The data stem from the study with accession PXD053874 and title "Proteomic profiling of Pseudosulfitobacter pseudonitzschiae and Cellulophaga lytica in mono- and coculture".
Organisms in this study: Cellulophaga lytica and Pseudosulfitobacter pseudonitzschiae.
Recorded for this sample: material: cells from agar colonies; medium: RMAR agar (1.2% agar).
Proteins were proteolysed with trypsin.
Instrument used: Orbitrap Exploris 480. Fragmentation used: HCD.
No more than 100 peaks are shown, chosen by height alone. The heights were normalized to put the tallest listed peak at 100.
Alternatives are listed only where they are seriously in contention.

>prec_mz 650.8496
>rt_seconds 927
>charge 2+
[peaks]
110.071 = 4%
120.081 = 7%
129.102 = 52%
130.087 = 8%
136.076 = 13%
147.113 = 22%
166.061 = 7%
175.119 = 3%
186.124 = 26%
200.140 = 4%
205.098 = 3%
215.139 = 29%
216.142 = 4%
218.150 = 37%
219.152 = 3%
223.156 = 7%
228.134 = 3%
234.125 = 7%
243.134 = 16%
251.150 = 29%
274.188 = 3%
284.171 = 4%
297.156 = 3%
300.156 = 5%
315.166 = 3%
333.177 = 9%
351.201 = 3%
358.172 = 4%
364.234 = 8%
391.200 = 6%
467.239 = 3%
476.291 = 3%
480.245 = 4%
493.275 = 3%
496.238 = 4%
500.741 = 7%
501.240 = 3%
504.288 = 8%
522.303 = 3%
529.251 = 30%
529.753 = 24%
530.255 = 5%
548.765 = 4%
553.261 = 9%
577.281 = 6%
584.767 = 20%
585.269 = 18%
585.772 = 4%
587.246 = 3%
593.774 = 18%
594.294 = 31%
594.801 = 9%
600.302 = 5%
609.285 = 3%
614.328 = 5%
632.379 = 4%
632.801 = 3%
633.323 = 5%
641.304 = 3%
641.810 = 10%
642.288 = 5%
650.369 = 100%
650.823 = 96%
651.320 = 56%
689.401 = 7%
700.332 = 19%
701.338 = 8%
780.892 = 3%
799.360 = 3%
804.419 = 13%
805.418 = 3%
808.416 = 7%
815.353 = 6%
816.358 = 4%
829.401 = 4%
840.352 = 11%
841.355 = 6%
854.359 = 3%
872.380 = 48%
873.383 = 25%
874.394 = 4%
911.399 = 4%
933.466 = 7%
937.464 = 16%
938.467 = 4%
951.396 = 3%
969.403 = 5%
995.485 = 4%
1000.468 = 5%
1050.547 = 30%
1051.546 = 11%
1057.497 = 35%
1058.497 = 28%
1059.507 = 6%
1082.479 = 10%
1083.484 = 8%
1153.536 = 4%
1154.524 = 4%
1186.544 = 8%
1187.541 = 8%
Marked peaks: y1 = 147.113, y3 = 351.201, y4 = 480.245, y5 = 609.285, y7 = 808.416, y8 = 937.464, y9 = 1050.547, b2 = 251.150, b3 = 364.234, b4 = 493.275, y1-H2O = 129.102, y1-NH3 = 130.087, b7-NH3 = 804.419, b8-NH3 = 933.466, b8-NH3++ = 467.239, a2 = 223.156, imm H = 110.071, imm F = 120.081, b7-NH3 isotope = 805.418, y8 isotope = 938.467, y9 isotope = 1051.546
Peptide call: LHIEAKEEGFK - firm, 99%
Mods: none
Monoisotopic mass: 1299.6823 Da
Error: +1.8 ppm
Share of listed intensity explained: 20%
Cleavages seen: 7 of 10
Protein match: Proline dehydrogenase (Celly_2975, F0RCR0)
Position in protein: 226-236
Protein's organism: Cellulophaga lytica
Precursor neutral mass: 1299.685 Da